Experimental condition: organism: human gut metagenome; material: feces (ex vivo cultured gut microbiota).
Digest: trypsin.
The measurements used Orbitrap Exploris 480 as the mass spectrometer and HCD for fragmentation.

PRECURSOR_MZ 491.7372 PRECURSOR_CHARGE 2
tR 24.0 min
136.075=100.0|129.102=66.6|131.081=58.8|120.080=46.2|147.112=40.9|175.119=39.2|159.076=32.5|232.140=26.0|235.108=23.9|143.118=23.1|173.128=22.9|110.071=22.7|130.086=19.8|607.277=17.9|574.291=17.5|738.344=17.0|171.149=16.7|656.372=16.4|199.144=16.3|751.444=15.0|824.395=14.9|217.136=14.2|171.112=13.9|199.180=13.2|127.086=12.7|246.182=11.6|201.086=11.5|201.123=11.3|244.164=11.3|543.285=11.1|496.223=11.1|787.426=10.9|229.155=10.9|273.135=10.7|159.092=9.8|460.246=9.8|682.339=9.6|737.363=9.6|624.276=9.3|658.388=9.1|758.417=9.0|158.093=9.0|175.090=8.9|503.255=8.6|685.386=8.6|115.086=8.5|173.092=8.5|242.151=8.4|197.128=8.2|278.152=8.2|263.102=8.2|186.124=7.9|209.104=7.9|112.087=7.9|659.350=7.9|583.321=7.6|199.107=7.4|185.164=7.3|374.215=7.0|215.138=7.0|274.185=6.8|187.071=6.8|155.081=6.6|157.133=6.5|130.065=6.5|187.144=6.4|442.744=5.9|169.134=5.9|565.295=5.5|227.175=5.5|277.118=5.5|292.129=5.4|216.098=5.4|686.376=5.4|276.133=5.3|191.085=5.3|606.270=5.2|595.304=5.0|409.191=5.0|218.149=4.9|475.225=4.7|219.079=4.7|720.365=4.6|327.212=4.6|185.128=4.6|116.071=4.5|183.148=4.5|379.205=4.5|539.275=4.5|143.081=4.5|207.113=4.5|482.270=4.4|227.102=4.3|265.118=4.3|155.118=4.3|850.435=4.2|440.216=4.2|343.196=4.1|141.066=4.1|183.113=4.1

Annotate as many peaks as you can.
147.112 (y1), 278.152 (y2), 409.191 (y3), 496.223 (y4), 624.276 (y5), 737.363 (y6), 824.395 (y7), 159.076 (b2), 129.102 (y1-H2O), 130.086 (y1-NH3), 606.270 (y5-H2O), 141.066 (b2-H2O), 131.081 (a2)

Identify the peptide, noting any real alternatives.
#1 SASIQSMMK (confidence 99%)

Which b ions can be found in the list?
b2.

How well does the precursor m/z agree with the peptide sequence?
theoretical_mz=491.7384; error=-2.5 ppm.

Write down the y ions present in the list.
y1, y2, y3, y4, y5, y6 and y7.